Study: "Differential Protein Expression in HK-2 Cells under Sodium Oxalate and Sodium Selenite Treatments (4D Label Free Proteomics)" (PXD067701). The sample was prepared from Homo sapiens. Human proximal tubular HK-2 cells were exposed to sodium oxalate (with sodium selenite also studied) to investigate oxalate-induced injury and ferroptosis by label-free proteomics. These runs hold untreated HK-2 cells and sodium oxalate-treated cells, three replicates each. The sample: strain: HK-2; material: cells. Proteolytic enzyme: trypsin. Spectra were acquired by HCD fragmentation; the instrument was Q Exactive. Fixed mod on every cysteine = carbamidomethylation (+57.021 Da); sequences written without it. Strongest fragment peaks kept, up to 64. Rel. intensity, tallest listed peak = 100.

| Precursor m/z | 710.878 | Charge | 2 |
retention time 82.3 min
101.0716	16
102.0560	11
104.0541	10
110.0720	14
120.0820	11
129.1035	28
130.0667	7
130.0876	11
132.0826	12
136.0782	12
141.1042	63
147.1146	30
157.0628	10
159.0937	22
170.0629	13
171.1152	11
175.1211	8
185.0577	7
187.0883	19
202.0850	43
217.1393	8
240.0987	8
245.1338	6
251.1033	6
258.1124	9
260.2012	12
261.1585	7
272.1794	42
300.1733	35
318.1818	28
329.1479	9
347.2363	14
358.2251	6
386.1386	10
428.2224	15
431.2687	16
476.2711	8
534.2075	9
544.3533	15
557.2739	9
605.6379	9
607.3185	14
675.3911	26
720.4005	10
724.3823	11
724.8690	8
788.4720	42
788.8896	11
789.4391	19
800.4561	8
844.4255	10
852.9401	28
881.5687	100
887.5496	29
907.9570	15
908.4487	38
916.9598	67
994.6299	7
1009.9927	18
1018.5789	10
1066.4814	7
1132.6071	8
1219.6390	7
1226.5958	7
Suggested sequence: SNSNMVIMLIGNK (near certain)
Modifications: none
Calculated mass: 1419.7214 Da
Matched intensity: 29%
Bond coverage: 11 of 12
Taxon: Homo sapiens
Neutral mass: 1419.741 Da
Stretches of unproven order: S1-N2
Ions assigned:
147.1146: y1+
261.1585: y2+
318.1818: y3+
431.2687: y4+
544.3533: y5+
675.3911: y6+
788.4720: y7+
887.5496: y8+
1018.5789: y9+
1132.6071: y10+
1219.6390: y11+
202.0850: b2+
534.2075: b5+
129.1035: y1-H2O+
130.0876: y1-NH3+
185.0577: b2-NH3+
386.1386: b4-NH3+
104.0541: M immonium